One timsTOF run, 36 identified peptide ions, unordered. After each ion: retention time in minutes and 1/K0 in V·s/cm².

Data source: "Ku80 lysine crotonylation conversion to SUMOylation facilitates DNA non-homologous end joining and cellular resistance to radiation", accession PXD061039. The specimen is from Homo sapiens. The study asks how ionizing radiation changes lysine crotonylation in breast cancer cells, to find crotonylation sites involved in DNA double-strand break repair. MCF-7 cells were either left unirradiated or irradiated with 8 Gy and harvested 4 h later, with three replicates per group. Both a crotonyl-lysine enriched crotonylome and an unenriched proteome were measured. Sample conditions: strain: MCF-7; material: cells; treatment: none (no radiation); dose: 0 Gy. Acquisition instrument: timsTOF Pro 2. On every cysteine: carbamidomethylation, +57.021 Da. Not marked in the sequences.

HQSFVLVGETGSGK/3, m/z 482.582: 27.0 min, 1/K0 0.810
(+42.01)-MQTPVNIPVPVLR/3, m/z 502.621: 43.1 min, 1/K0 0.855
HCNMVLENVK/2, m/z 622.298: 21.0 min, 1/K0 0.934
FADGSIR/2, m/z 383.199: 17.2 min, 1/K0 0.754
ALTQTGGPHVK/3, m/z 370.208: 12.1 min, 1/K0 0.718
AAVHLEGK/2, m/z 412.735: 11.7 min, 1/K0 0.782
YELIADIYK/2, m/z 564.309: 28.3 min, 1/K0 0.903
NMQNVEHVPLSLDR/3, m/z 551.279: 32.4 min, 1/K0 0.849
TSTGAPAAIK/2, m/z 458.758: 14.4 min, 1/K0 0.789
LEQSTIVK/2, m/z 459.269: 17.5 min, 1/K0 0.807
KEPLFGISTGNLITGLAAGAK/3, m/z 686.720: 52.4 min, 1/K0 0.894
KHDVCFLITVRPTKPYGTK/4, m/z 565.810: 28.5 min, 1/K0 0.848
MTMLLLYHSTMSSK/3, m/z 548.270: 42.3 min, 1/K0 0.871
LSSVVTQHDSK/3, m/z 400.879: 12.2 min, 1/K0 0.724
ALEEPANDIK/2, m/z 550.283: 16.4 min, 1/K0 0.877
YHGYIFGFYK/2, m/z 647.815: 40.4 min, 1/K0 0.948
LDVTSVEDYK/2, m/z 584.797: 31.4 min, 1/K0 0.909
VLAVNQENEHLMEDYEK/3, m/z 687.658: 31.1 min, 1/K0 0.945
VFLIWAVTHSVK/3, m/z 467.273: 51.8 min, 1/K0 0.815
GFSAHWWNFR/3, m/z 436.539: 42.7 min, 1/K0 0.756
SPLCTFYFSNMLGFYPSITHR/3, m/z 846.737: 58.0 min, 1/K0 1.051
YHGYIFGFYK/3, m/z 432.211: 40.3 min, 1/K0 0.774
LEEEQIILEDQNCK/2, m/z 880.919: 33.3 min, 1/K0 1.089
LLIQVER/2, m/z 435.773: 32.2 min, 1/K0 0.831
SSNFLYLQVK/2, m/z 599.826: 42.2 min, 1/K0 0.928
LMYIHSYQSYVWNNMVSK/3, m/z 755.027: 45.3 min, 1/K0 0.944
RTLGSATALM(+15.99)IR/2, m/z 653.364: 27.3 min, 1/K0 0.943
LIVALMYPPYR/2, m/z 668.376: 52.6 min, 1/K0 0.992
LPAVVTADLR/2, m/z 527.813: 37.3 min, 1/K0 0.887
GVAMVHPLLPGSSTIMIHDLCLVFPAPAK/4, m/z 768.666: 56.9 min, 1/K0 1.063
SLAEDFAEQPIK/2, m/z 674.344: 36.3 min, 1/K0 0.956
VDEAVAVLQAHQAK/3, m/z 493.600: 26.9 min, 1/K0 0.859
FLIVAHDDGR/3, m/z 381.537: 26.9 min, 1/K0 0.781
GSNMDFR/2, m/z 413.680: 17.7 min, 1/K0 0.760
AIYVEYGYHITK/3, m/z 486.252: 31.4 min, 1/K0 0.828
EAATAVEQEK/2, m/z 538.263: 11.5 min, 1/K0 0.854